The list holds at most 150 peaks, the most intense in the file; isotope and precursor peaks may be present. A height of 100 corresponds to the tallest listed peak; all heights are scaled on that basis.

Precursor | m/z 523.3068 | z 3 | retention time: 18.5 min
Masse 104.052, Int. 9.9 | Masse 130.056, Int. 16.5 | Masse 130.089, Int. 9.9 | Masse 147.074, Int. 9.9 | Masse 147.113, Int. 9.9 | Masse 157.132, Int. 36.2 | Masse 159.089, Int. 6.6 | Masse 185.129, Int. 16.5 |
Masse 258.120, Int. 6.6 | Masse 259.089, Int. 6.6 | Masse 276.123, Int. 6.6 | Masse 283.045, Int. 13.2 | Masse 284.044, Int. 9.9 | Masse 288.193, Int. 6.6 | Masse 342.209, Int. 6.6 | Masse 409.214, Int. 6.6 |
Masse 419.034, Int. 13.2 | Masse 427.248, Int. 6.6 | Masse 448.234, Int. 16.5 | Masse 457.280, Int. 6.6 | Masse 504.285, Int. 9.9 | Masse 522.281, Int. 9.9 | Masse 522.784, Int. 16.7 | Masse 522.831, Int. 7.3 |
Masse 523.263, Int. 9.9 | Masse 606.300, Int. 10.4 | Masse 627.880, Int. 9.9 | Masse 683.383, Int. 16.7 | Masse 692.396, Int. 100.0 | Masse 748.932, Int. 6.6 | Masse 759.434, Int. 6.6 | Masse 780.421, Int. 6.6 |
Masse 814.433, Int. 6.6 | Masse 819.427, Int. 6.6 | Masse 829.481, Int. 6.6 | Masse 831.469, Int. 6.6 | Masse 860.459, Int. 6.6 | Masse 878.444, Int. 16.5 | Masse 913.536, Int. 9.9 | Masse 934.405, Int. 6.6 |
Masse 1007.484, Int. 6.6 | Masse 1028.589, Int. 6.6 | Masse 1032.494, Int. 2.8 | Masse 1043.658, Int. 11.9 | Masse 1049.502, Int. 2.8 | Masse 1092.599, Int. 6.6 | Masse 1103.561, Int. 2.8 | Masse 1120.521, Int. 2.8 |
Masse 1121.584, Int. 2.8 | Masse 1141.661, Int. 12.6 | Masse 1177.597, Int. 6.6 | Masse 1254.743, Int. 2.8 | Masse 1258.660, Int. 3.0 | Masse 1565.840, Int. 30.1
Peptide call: AIELIDPLKGENKK
Estimated confidence: very strong
Error: +0.3 ppm
Share of listed intensity explained: 42%
Cleavages seen: 7 of 13
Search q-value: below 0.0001
Residues whose order the peaks leave open: P7-K13
Assignments: 130.09 y1-NH3, 147.11 y1, 157.13 a2, 185.13 b2, 427.25 b4, 457.28 y8 2+, 627.88 y11 2+, 683.38 y12-H2O 2+, 692.40 y12 2+, 748.93 y13 2+, 913.54 y8, 1028.59 y9, 1141.66 y10, 1254.74 y11

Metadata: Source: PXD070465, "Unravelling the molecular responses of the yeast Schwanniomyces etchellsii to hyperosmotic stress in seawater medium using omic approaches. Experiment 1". Sample conditions: organism: Schwanniomyces etchellsii; strain: CECT 11406; material: yeast cells. Proteins were proteolysed with trypsin. MS used: TripleTOF 6600+.